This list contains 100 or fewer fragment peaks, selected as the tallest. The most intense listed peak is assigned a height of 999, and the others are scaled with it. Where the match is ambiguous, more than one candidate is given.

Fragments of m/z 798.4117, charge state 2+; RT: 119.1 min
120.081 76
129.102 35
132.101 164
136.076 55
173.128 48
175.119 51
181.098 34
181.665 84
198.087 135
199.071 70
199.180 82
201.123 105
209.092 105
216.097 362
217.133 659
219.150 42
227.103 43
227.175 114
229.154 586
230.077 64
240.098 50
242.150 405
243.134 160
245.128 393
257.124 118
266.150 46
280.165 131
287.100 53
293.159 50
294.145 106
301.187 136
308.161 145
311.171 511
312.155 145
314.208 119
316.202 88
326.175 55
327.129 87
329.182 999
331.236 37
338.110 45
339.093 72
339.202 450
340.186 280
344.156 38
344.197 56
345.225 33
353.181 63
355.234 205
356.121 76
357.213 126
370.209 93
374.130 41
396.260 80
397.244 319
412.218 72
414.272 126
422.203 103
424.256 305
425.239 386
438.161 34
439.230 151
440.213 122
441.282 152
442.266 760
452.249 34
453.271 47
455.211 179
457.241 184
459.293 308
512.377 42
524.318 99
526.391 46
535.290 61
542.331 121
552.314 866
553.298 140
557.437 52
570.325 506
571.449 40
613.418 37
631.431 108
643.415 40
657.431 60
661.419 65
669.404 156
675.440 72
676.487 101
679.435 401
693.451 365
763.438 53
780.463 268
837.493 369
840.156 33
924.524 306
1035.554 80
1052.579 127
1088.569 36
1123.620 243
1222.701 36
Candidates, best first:
1) DNGSVAQSPAPGGLGIR (0.90)
Monoisotopic mass: 1594.8063 Da
Intensity explained: 11%
Bond coverage: 10 of 16
Protein: Ribosome-binding factor A (rbfA, P9WHJ7)
Precursor neutral mass: 1594.809 Da
Order not fixed by the main ion series: D1-N2, P9-A10, P11-L14, G15-I16
Explained peaks: 175.12 is y1+; 230.08 is b2+; 287.10 is b3+; 345.23 is y3+; 356.12 is b4-H2O+; 374.13 is b4+; 441.28 is y4-NH3+; 669.40 is y7+; 837.49 is y9+; 924.52 is y10+; 1035.55 is y11-NH3+; 1052.58 is y11+; 1123.62 is y12+; 1222.70 is y13+

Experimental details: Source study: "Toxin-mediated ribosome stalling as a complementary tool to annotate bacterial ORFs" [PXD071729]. The sample derives from Mycobacterium tuberculosis H37Rv. Digestion protease: trypsin. Note that the instrument was Orbitrap Eclipse.